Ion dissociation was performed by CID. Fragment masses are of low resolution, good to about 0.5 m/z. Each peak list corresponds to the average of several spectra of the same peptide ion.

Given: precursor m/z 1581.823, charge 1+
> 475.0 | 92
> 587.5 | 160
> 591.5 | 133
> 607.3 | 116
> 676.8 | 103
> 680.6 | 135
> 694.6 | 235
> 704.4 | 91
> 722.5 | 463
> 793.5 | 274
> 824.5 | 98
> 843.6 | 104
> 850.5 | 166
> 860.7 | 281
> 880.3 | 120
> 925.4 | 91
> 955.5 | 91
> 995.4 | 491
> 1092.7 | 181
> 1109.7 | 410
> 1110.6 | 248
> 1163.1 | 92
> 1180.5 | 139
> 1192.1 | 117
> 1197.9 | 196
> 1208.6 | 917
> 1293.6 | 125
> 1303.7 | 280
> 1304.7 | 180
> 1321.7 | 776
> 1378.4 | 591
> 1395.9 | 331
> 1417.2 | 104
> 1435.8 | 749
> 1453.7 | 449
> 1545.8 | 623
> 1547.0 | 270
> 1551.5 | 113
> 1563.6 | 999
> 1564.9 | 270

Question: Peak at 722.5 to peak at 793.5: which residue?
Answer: Gap of 71.0 observed, consistent with residue mass 71.0 for alanine (A).

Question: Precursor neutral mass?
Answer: Take the m/z, subtract 1.00728, multiply what remains by 1, and you get 1580.816 Da.

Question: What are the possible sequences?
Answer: GEVVSHIASDNVLGGK
Estimated probability: 99%

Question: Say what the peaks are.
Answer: 587.5 -> y6; 860.7 -> y9; 1395.9 -> y14; 722.5 -> b7; 793.5 -> b8; 995.4 -> b10; 1109.7 -> b11; 1208.6 -> b12; 1321.7 -> b13; 1435.8 -> b15; 955.5 -> y10-H2O; 1092.7 -> y11-H2O; 1303.7 -> b13-H2O; 1564.9 -> prec-NH3; 1304.7 -> b13-H2O+i